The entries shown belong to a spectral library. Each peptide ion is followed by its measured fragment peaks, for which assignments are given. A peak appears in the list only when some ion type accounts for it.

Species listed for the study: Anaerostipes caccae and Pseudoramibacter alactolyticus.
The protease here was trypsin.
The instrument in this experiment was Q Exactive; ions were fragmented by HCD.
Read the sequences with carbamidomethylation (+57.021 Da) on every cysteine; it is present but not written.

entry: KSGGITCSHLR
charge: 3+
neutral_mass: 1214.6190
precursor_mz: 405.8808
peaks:
84.081	100 [imm. K-NH3]
86.097	38 [imm. L/I]
773.371	37 [y6+]
672.324	22 [y5+]
512.294	20 [y4+]
175.119	13 [y1+]
425.261	11 [y3+]
202.082	10 [internal SGG]
288.202	10 [y2+]
387.189	9 [y6++]
133.043	8 [imm. C(cam)]
143.118	7 [internal GI-CO]
110.071	7 [imm. H]
500.753	5 [y9++]
443.260	5 [b5+]
145.060	5 [internal SG]
101.108	4 [a1+]
171.113	4 [internal GI]
315.166	3 [y8+++]
472.243	3 [y8++]
213.135	3 [y3++]
756.353	3 [y6-NH3+]
336.665	3 [y5++]
225.098	3 [internal SH]
655.295	2 [y5-NH3+]
755.359	2 [y6-H2O+]
943.486	2 [y8+]
330.177	2 [b4+]
886.454	2 [y7+]
117.066	2 [internal SG-CO]
415.268	2 [a5+]
228.133	2 [internal GGI]
400.206	2 [prec-NH3+++]
443.732	2 [y7++]
495.267	2 [y4-NH3+]
256.651	2 [y4++]
329.181	2 [internal GGIT]
313.151	2 [b4-NH3+]
526.296	2 [b6-H2O+]
535.261	1 [y10-H2O++]
199.108	1 [b2-NH3+]
184.072	1 [internal SGG-H2O]
262.086	1 [internal TC]
378.184	1 [y6-H2O++]
408.234	1 [y3-NH3+]
215.139	1 [internal IT]
463.234	1 [y8-H2O++]
216.134	1 [b2+]
198.124	1 [b2-H2O+]
158.093	1 [y1-NH3+]
1000.488	1 [y9+]
251.151	1 [internal HL]
Confidence in the match: firm, 99%

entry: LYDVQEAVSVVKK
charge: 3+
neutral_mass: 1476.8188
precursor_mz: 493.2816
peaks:
136.076	100 [imm. Y]
129.102	53 [y1-H2O+]
249.160	50 [a2+]
560.376	45 [y5+]
187.108	44 [internal VS]
859.524	33 [y8+]
147.113	27 [y1+]
730.481	26 [y7+]
659.450	23 [y6+]
275.208	20 [y2+]
485.787	17 [y9-NH3++]
392.183	16 [b3+]
485.290	15 [y9-H2O++]
279.098	15 [internal YD]
102.055	15 [imm. E]
987.587	14 [y9+]
130.086	14 [y1-NH3+]
374.276	13 [y3+]
143.118	12 [internal AV-CO]
970.555	12 [y9-NH3+]
228.170	11 [internal VK]
601.341	10 [y11++]
258.109	10 [internal QE]
543.828	9 [y10++]
228.135	9 [internal VQ]
277.154	9 [b2+]
343.159	8 [internal DVQ]
286.177	8 [internal VSV]
215.103	8 [internal DV]
748.348	7 [b6+]
473.343	7 [y4+]
491.251	7 [b4+]
329.147	6 [internal QEA]
682.864	6 [y12++]
472.203	6 [internal DVQE]
169.098	5 [internal VS-H2O]
378.166	5 [internal YDV]
268.166	5 [internal VSV-H2O]
257.197	5 [y2-H2O+]
171.113	5 [internal AV]
619.305	4 [b5+]
230.113	4 [internal QE-CO]
159.113	4 [internal VS-CO]
357.176	3 [internal VQE]
819.381	3 [b7+]
251.103	3 [internal YD-CO]
414.271	3 [internal SVVK]
Confidence in the match: firm, 99%